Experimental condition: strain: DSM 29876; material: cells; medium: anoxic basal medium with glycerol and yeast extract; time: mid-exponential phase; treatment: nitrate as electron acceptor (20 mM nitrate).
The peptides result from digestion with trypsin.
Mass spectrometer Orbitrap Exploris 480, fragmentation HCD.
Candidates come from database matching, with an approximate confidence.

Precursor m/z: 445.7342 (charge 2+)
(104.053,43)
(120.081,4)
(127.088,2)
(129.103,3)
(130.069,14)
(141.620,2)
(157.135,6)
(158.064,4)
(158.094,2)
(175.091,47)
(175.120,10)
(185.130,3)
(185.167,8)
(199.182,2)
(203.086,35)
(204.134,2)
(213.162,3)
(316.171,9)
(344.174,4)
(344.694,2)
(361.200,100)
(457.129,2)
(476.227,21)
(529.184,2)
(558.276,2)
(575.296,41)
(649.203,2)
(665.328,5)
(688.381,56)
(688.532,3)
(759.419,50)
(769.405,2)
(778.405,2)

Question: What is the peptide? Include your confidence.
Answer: MAIVDWR
Certainty: 99%
Alternative assignments: none

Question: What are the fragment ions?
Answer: 104.05 (imm. M); 157.14 (int. AI-CO); 158.09 (y1-NH3); 175.09 (a2); 175.12 (y1); 185.13 (int. AI); 185.17 (int. IV-CO); 203.09 (b2); 213.16 (int. IV); 316.17 (b3); 344.17 (y2-NH3); 344.69 (y5^2+); 361.20 (y2); 476.23 (y3); 575.30 (y4); 688.38 (y5); 759.42 (y6)